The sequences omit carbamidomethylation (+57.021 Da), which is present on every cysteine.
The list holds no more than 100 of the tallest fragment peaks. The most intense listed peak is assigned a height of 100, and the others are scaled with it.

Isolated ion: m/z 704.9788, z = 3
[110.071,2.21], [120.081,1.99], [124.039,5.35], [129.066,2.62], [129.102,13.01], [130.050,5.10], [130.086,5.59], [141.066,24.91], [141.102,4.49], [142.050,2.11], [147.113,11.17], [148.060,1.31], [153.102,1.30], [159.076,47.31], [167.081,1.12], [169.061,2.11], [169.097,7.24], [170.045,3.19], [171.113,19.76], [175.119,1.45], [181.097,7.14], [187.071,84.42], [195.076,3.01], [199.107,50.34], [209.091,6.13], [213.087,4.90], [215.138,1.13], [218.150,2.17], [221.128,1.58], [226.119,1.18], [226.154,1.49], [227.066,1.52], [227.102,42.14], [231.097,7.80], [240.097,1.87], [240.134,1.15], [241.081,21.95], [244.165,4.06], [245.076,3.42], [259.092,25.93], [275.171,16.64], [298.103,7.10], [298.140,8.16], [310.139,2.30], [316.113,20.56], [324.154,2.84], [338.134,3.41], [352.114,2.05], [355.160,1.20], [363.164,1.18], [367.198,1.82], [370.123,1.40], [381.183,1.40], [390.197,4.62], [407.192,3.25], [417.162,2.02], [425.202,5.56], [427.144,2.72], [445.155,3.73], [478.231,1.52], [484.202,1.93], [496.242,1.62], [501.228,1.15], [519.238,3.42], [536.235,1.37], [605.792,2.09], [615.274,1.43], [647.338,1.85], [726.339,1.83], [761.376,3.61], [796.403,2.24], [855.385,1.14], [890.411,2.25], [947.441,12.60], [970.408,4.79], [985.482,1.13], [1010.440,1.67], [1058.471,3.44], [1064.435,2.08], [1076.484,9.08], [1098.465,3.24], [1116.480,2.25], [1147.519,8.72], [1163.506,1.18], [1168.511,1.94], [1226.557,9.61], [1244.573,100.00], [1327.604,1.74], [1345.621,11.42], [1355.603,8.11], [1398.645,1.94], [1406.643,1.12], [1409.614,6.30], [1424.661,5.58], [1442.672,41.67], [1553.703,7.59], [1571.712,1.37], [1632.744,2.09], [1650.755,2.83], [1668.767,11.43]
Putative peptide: GEEEPEPTPAEGENKEDGAK
Estimated confidence: 99%
Modified residues: none
Molecular formula: C86H133N23O39
Precursor mass error: +0.7 ppm
Bonds covered: 18 of 19
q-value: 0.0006
From protein: Heterogeneous nuclear ribonucleoprotein U-like protein 1 isoform X1 (LOC118276712, A0A9R0DYA4)
Position in protein: 613-632
Taxon: Spodoptera frugiperda
Observed mass: 2111.915 Da
Stretches of unproven order: G1-E2
Fragment annotation:
129.066	internal-GA
129.102	y1-H2O
130.086	y1-NH3
141.102	internal-PA-CO
147.113	y1
159.076	a2
169.061	b2-H2O
169.097	internal-PA
171.113	internal-PT-CO
181.097	internal-PT-H2O
187.071	b2
199.107	internal-PT
209.091	internal-EP-H2O
218.150	y2
227.066	internal-ED-H2O
227.102	internal-EP
231.097	internal-EE-CO
241.081	internal-EE-H2O
245.076	internal-ED
259.092	internal-EE
275.171	y3
298.103	b3-H2O
298.140	internal-PAE
316.113	b3
324.154	internal-PEP
355.160	internal-PAEG
367.198	internal-PTPA
390.197	y4
417.162	a4
425.202	internal-PEPT
427.144	b4-H2O
445.155	b4
484.202	internal-PAEGE
496.242	internal-PTPAE
501.228	y5-H2O
519.238	y5
647.338	y6
761.376	y7
890.411	y8
947.441	y9
1058.471	y10-H2O
1076.484	y10
1147.519	y11
1226.557	y12-H2O
1244.573	y12
1327.604	y13-H2O
1345.621	y13
1424.661	y14-H2O
1442.672	y14
1553.703	y15-H2O
1571.712	y15
1650.755	y16-H2O
1668.767	y16

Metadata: The study's record names Spodoptera frugiperda and Trichoplusia ni. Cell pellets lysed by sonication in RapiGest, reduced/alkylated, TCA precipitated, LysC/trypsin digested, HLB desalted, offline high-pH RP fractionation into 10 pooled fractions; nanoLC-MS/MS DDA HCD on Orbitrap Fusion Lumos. Recorded for this sample: strain: Sf21; material: cells; extract: tryptic peptides, high pH reversed-phase prefractionated; method: MaxQuant Andromeda peak list, HCD FTMS. enzyme=trypsin. Fragment m/z values are singly charged equivalents where a charge could be assigned, and as recorded otherwise.